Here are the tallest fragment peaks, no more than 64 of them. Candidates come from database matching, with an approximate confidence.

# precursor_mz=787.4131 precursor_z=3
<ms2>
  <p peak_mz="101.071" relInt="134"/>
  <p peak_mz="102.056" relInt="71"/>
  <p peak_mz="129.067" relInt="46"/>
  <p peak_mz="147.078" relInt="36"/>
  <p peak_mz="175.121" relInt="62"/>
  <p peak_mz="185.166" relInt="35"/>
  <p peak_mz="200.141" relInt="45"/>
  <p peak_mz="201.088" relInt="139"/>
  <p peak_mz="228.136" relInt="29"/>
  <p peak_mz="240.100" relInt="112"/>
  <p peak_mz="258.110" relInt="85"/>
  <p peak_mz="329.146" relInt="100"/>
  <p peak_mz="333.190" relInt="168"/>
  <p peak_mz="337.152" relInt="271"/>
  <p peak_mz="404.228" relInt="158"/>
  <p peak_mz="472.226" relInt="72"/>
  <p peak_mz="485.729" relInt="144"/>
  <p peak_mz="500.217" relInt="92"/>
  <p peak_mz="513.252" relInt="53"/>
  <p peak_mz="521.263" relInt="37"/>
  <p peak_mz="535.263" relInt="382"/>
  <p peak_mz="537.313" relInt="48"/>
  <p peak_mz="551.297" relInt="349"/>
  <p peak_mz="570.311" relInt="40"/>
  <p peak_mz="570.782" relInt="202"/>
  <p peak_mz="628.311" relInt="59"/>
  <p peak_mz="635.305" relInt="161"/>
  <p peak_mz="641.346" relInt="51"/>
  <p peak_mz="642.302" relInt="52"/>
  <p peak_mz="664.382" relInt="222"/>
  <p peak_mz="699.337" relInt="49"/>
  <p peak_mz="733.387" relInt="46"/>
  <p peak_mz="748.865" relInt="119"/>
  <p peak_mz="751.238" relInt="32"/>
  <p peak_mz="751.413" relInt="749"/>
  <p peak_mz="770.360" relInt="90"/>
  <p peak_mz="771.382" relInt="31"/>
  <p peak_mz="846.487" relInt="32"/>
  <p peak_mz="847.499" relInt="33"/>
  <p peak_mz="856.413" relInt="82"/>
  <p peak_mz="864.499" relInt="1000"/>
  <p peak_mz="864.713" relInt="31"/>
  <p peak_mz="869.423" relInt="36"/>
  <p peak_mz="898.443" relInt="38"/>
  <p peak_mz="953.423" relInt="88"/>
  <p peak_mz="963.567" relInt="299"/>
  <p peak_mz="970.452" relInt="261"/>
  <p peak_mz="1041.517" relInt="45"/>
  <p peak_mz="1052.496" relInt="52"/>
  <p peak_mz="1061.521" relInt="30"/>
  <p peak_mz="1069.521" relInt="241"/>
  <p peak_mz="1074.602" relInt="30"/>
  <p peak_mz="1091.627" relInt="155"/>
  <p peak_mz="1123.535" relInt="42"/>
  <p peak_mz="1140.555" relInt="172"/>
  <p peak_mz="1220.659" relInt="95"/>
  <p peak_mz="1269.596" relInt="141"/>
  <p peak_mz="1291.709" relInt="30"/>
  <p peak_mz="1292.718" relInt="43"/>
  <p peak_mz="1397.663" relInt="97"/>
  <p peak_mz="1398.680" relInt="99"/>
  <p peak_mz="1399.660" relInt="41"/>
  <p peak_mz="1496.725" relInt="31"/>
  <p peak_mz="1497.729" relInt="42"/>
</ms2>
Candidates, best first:
1. (pyro)-QPQYKPMNVAEQVISLFAGTR (confidence 0.99)
Modifications: cyclisation to pyroglutamate on the N-terminus | Matched intensity: 89%
Peak labels: 101.071 [imm Q], 102.056 [imm E], 129.067 [int. AG], 175.121 [y1], 200.141 [int. QV-CO], 201.088 [int. AE], 228.136 [int. QV], 240.100 [int. EQ-H2O], 258.110 [int. EQ], 329.146 [int. AEQ], 333.190 [y3], 337.152 [b3], 404.228 [y4], 485.729 [b8²⁺], 500.217 [b4], 513.252 [int. PMNVA], 535.263 [b9²⁺], 537.313 [y10-H2O²⁺], 551.297 [y5], 570.782 [b10²⁺], 628.311 [b5], 635.305 [b11²⁺], 664.382 [y6], 699.337 [b12²⁺], 748.865 [b13²⁺], 751.413 [y7], 846.487 [y8-H2O], 856.413 [b7], 864.499 [y8], 953.423 [b8-NH3], 963.567 [y9], 970.452 [b8], 1041.517 [a9], 1052.496 [b9-NH3], 1069.521 [b9], 1074.602 [y10-NH3], 1091.627 [y10], 1123.535 [b10-NH3], 1140.555 [b10], 1220.659 [y11], 1269.596 [b11], 1291.709 [y12], 1292.718 [y12 M+1], 1397.663 [b12], 1496.725 [b13], 1497.729 [b13 M+1]

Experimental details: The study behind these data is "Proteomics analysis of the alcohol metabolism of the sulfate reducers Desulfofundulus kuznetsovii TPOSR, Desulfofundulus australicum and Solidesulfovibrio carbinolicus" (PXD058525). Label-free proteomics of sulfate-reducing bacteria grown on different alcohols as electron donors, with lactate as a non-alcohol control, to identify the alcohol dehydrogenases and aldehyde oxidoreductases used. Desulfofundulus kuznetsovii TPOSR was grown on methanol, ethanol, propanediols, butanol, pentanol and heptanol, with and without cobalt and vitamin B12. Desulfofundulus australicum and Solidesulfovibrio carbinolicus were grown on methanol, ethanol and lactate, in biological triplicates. Conditions of this sample: material: cells; genotype: wild type; treatment: electron donor: ethanol; dose: 20 mM; medium: sulfate basal medium with cobalt and vitamin B12; time: mid-exponential phase. For digestion, trypsin was used. Instrument used: Orbitrap Exploris 480. Fragmentation used: HCD.